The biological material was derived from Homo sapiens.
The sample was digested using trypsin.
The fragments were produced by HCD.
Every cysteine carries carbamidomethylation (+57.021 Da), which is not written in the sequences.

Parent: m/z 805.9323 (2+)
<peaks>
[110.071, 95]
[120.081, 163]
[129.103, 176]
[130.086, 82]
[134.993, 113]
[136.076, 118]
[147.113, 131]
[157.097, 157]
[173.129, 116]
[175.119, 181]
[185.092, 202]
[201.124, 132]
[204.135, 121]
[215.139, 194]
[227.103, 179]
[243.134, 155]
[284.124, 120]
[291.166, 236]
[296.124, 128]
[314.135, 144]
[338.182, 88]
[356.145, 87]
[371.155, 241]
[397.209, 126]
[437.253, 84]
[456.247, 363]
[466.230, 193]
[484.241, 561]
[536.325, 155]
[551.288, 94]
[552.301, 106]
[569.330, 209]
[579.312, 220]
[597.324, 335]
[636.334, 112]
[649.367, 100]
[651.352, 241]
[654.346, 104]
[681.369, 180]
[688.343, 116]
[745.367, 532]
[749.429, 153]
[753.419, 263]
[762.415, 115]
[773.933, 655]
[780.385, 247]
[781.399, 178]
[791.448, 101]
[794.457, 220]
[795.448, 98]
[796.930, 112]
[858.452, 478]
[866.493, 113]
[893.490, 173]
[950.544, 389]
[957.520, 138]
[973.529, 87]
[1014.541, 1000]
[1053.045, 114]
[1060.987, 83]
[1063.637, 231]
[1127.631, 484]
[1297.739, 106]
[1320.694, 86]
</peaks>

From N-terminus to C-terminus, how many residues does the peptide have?
The peptide is 16 residues long.

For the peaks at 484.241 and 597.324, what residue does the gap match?
The residue mass of leucine or isoleucine (L/I) is 113.084, which matches the gap of 113.083.

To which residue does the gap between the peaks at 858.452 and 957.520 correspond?
It works out to 99.068, which fits valine (V) (residue mass 99.068).

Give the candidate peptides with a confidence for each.
SPEGLLGVLGHM[+15.9949]LSGK
Estimated probability: 99%

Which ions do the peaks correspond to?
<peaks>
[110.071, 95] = immonium H
[120.081, 163] = n/a
[129.103, 176] = y1-H2O
[130.086, 82] = y1-NH3
[134.993, 113] = n/a
[136.076, 118] = n/a
[147.113, 131] = y1
[157.097, 157] = a2
[173.129, 116] = int. LS-CO
[175.119, 181] = n/a
[185.092, 202] = b2
[201.124, 132] = int. LS
[204.135, 121] = y2
[215.139, 194] = n/a
[227.103, 179] = int. PE
[243.134, 155] = n/a
[284.124, 120] = int. PEG
[291.166, 236] = y3
[296.124, 128] = b3-H2O
[314.135, 144] = b3
[338.182, 88] = n/a
[356.145, 87] = n/a
[371.155, 241] = b4
[397.209, 126] = int. PEGL
[437.253, 84] = n/a
[456.247, 363] = a5
[466.230, 193] = b5-H2O
[484.241, 561] = b5
[536.325, 155] = n/a
[551.288, 94] = y5
[552.301, 106] = n/a
[569.330, 209] = a6
[579.312, 220] = b6-H2O
[597.324, 335] = b6
[636.334, 112] = b7-H2O
[649.367, 100] = y13²⁺
[651.352, 241] = n/a
[654.346, 104] = b7
[681.369, 180] = y7-CH4SO
[688.343, 116] = y6
[745.367, 532] = y7
[749.429, 153] = n/a
[753.419, 263] = b8
[762.415, 115] = y15²⁺
[773.933, 655] = p-CH4SO²⁺
[780.385, 247] = n/a
[781.399, 178] = n/a
[791.448, 101] = n/a
[794.457, 220] = y8-CH4SO
[795.448, 98] = n/a
[796.930, 112] = p-H2O²⁺
[858.452, 478] = y8
[866.493, 113] = b9
[893.490, 173] = n/a
[950.544, 389] = y10-CH4SO
[957.520, 138] = y9
[973.529, 87] = n/a
[1014.541, 1000] = y10
[1053.045, 114] = n/a
[1060.987, 83] = n/a
[1063.637, 231] = n/a
[1127.631, 484] = y11
[1297.739, 106] = y13
[1320.694, 86] = b13
</peaks>

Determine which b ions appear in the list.
b2, b3, b4, b5, b6, b7, b8, b9 and b13.

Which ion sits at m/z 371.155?
The peak at m/z 371.155 comes from b4, that is, the first 4 residues (SPEG), charge 1+.

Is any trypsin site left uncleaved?
No missed sites.

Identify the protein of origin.
Mediator of RNA polymerase II transcription subunit 24 (MED24, O75448), residues 431 to 446.